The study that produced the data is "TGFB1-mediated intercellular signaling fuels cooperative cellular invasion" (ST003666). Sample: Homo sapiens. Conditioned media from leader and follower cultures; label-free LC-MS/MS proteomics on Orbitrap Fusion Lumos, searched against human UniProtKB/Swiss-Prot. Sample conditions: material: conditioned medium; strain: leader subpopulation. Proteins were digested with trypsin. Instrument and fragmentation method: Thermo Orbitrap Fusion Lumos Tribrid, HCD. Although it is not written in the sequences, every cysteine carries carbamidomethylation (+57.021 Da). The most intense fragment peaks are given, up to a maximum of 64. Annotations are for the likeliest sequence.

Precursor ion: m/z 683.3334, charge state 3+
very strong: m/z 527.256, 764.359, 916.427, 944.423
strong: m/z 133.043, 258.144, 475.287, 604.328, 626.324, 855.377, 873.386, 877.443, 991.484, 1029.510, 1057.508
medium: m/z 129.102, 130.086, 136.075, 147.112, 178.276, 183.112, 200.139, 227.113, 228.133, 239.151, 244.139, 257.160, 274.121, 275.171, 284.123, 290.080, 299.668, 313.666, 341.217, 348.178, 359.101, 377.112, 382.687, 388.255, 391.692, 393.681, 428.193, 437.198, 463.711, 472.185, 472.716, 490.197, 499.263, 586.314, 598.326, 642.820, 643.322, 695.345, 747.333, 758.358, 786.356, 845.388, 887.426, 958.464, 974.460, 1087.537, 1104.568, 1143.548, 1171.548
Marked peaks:
y(1)-H2O 129.102
y(1)-NH3 130.086
imm. C(cam) 133.043
y(1) 147.112
internal-LN-CO 200.139
b(2)-NH3 227.113
internal-LN 228.133
b(2) 244.139
y(2)-H2O 257.160
y(2)-NH3 258.144
internal-LC 274.121
y(2) 275.171
internal-PGE 284.123
internal-CE 290.080
b(6)++ 313.666
internal-LNL 341.217
internal-CES-H2O 359.101
internal-CES 377.112
y(6)++ 382.687
y(3) 388.255
b(7)++ 393.681
b(8)-H2O++ 428.193
b(8)++ 437.198
b(9)-H2O++ 463.711
b(9)++ 472.716
y(4) 475.287
internal-LCES 490.197
a(5) 499.263
b(5) 527.256
y(5)-H2O 586.314
a(6) 598.326
y(5) 604.328
b(6) 626.324
b(12)++ 642.820
b(12)++ M+1 643.322
y(6)-NH3 747.333
a(7) 758.358
y(6) 764.359
b(7) 786.356
a(8) 845.388
b(8)-H2O 855.377
b(8) 873.386
y(7) 877.443
a(9) 916.427
b(9) 944.423
y(8)-NH3 974.460
y(8) 991.484
a(10) 1029.510
b(10) 1057.508
y(9)-NH3 1087.537
y(9) 1104.568
a(11) 1143.548
b(11) 1171.548
Putative peptide: SRPGEVCSALNLCESLQK, 99%
Formula: C83H142N26O30S2
Backbone bonds with an ion: 14 of 17
Protein match: Prosaposin (PSAP, P07602)
Organism: Homo sapiens
Precursor neutral mass: 2046.978 Da
Cleavage: one end was not made by the enzyme
Residues whose order the peaks leave open: S1-R2, P3-E5